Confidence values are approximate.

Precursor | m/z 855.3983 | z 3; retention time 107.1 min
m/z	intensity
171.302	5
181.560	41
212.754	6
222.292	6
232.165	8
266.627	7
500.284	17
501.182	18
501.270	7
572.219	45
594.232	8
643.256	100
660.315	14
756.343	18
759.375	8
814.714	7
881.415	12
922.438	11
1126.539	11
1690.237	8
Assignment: SQM(ox)IYEIIDNSQGFYVC(cam)PVER
Certainty: 0.90
Mass error: +0.3 ppm; Share of listed intensity explained: 21%; Backbone bonds with an ion: 6 of 20; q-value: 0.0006; Organism: Mus musculus; Observed mass: 2563.173 Da; Order taken from the database: S1-I7, I8-Q12, G13-F14, P18-R21
Peak annotations: 500.284 is y4+, 660.315 is y5+, 759.375 is y6+, 922.438 is y7+, 1126.539 is y9+, 881.415 is b7+

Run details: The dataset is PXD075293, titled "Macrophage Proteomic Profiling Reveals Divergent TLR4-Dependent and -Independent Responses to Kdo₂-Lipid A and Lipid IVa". The sample originates from Mus musculus. Conditions of this sample: strain: immortalized bone-marrow-derived macrophages (iBMDM); material: cells; genotype: AOAH knockout; treatment: Pam3CSK4 priming then transfected Kdo2-lipid A (double stimulation); time: 6 h priming then 24 h transfection. Enzyme: trypsin. Instrument: LTQ Orbitrap Elite (fragmentation by HCD).